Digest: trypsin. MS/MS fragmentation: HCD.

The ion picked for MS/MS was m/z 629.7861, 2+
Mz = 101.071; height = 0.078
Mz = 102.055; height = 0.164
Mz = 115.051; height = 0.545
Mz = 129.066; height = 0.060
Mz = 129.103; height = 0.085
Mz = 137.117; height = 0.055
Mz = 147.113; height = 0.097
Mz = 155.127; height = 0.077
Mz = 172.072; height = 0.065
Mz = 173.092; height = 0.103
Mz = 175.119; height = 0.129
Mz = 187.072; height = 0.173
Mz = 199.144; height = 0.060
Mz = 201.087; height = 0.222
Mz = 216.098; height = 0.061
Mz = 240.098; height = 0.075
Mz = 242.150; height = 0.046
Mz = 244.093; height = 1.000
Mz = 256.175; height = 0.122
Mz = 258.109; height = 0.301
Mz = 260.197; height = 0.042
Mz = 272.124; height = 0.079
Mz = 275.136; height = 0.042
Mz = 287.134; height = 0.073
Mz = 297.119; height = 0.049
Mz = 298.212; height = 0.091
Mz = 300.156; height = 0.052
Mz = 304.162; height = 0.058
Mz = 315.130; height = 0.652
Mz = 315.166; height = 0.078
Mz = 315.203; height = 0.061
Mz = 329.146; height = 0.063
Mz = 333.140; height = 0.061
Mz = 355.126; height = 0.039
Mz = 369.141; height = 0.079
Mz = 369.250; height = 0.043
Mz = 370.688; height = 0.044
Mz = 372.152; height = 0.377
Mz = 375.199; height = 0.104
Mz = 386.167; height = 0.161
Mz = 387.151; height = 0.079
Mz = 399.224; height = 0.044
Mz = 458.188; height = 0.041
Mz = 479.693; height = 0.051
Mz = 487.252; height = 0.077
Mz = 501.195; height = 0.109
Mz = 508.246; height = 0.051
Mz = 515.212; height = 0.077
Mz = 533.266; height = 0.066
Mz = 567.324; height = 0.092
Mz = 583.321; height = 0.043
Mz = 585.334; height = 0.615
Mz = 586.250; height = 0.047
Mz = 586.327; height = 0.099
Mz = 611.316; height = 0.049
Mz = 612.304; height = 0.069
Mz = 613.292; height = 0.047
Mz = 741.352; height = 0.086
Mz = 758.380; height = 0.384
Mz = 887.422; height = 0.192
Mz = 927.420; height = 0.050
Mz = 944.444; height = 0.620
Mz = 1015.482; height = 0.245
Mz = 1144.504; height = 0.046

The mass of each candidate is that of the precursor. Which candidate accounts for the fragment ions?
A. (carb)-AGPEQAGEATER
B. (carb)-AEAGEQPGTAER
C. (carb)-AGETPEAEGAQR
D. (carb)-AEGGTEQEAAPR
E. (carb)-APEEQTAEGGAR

It is B, (carb)-AEAGEQPGTAER. Matched b and y ion counts: 5 for A, 14 for B, 4 for C, 6 for D and 3 for E.

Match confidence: high
Fragment assignments: {"b2": 244.09, "b3": 315.13, "y9": 944.44, "b1": 115.05, "y7": 758.38, "b4": 372.15, "int. EQ": 258.11, "y10": 1015.48, "int. EA": 201.09, "y8": 887.42, "int. GE": 187.07, "imm. E": 102.06, "int. AGEQ": 386.17, "y1": 175.12, "b5": 501.20, "y3": 375.20, "int. TA": 173.09, "y7-NH3": 741.35, "int. EAGE": 387.15, "imm. Q": 101.07, "int. EQ-H2O": 240.10, "a3": 287.13, "y5": 533.27, "a2": 216.10, "int. AG": 129.07, "y2": 304.16, "y10^2+": 508.25, "y9-NH3": 927.42, "b3-H2O": 297.12, "y6-NH3": 613.29, "y7-H2O^2+": 370.69}